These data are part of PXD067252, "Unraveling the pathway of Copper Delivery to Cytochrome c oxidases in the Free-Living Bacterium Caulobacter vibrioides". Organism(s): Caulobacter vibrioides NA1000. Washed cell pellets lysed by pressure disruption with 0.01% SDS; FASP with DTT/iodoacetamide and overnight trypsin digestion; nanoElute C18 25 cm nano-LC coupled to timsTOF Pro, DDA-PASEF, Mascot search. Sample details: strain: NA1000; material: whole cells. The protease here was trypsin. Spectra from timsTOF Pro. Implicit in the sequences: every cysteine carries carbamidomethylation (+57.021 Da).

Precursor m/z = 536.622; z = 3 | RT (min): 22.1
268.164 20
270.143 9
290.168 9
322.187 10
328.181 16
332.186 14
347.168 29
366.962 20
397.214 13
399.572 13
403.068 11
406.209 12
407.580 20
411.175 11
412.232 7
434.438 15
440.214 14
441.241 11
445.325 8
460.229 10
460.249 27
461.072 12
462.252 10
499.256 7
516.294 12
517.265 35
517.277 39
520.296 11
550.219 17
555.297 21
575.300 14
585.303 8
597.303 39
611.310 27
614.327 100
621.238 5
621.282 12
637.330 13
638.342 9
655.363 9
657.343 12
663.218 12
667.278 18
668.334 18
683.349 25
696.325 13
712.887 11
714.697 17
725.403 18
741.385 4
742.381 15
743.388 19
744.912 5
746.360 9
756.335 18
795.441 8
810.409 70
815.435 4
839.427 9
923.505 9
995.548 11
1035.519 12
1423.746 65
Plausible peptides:
- LAPGKGEAAAGAPGLGDR [0.90]
Elemental formula: C68H114N22O23; Matched intensity: 35%; Backbone bonds with an ion: 8 of 17; Precursor neutral mass: 1606.844 Da; Residues the ladder does not order: L1-A2, P3-A9, G16-R18
Identified fragments:
mz,ion
614.327,y6+
1423.746,y16+
517.277,y5+
597.303,y6-NH3+
347.168,y3+
460.249,y4+
668.334,y7-NH3+
742.381,y8+
440.214,PGLGD internal
462.252,b11++
923.505,b11+
795.441,b9+
499.256,y5-H2O+